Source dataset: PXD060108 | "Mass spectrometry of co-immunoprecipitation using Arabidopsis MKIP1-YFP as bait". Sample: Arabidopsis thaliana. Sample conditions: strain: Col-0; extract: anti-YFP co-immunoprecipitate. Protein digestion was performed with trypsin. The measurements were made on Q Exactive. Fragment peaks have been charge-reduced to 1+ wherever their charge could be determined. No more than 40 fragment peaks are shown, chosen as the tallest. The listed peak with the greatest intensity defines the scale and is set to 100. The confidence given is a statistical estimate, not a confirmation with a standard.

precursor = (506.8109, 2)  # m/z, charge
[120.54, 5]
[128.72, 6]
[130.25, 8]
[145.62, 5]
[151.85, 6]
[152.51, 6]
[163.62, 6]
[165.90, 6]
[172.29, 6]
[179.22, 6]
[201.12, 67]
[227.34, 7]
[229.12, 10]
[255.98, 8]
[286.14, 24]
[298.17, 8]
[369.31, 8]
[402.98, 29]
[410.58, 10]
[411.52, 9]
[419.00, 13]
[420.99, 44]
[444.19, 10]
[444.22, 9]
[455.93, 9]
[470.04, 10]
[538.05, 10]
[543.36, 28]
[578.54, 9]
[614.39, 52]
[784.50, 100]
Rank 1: DIGLAAAILR, 90%
Monoisotopic mass: 1011.6077 Da
Precursor error: -0.4 ppm
Intensity explained: 53%
Bond coverage: 4 of 9
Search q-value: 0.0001
Measured neutral mass: 1011.607 Da
Residues the ladder does not order: D1-I2, A6-R10
Peaks accounted for: 201.12 (a2); 229.12 (b2); 286.14 (b3); 543.36 (y5); 614.39 (y6); 784.50 (y8)